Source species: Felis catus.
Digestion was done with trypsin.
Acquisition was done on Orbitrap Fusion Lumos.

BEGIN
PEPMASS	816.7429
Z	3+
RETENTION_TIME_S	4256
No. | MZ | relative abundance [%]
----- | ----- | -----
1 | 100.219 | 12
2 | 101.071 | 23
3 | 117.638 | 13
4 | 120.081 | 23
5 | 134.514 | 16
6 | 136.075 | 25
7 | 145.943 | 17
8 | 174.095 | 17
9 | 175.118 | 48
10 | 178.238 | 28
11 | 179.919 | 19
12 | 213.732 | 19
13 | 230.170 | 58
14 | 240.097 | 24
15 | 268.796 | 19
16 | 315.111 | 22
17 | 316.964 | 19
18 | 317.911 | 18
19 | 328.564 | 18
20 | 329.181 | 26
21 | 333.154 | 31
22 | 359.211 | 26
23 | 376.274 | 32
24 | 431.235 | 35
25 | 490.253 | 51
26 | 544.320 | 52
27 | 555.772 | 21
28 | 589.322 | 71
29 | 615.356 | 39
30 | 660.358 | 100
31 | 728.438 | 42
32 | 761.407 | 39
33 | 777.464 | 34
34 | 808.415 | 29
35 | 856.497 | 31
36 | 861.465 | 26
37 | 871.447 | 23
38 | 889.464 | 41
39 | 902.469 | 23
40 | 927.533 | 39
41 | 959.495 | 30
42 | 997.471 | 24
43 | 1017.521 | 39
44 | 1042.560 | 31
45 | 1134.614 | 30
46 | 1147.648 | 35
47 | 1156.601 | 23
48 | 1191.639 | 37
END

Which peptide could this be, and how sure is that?
(tmt)-EMVATQQQM(ox)NDAQLALQQR
Probability correct: 0.99
Competing matches: none in contention

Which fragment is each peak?
y1 at 175.118 | y3 at 431.235 | y4 at 544.320 | y5 at 615.356 | y6 at 728.438 | y7 at 856.497 | y8 at 927.533 | y9 at 1042.560 | y10 at 1156.601 | b1 at 359.211 | b2 at 490.253 | b3 at 589.322 | b4 at 660.358 | b5 at 761.407 | b6 at 889.464 | b7 at 1017.521 | b6-H2O at 871.447 | a6 at 861.465 | imm Q at 101.071 | whole tag at 230.170

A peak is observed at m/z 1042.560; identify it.
The peak at m/z 1042.560 is the ion y9, which here means the last 9 residues (DAQLALQQR), charge 1+.

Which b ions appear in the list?
b1, b2, b3, b4, b5, b6 and b7.

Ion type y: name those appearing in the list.
y1, y3, y4, y5, y6, y7, y8, y9 and y10.